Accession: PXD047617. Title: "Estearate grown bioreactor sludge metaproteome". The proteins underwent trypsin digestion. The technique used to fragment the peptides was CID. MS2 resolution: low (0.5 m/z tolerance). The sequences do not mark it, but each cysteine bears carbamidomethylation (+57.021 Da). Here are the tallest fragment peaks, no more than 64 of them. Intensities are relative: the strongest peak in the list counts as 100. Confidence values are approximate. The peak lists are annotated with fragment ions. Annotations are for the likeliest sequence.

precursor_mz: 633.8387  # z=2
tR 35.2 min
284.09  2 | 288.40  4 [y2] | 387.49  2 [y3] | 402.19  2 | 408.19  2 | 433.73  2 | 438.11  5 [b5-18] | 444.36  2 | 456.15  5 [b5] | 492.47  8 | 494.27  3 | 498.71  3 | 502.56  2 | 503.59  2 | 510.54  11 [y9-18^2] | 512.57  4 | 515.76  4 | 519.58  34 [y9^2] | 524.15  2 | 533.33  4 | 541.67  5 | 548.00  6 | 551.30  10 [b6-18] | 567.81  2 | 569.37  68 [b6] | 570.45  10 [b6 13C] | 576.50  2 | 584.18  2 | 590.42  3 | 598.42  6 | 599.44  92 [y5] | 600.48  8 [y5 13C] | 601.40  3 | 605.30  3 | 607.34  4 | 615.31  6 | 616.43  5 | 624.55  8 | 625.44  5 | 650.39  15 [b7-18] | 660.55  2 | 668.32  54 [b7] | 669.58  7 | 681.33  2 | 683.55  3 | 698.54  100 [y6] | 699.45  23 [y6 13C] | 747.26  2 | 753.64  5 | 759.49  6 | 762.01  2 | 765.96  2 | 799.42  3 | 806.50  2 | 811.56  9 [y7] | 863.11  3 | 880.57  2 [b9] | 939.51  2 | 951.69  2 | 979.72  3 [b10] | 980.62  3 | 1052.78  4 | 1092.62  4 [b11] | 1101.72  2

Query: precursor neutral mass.
Evaluating 2 × (m/z − 1.00728) gives 1265.663 Da.

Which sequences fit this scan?
DGGPEIVPDVLR
Certainty: 0.99

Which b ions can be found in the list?
b5, b6, b7, b9, b10 and b11.

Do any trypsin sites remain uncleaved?
No.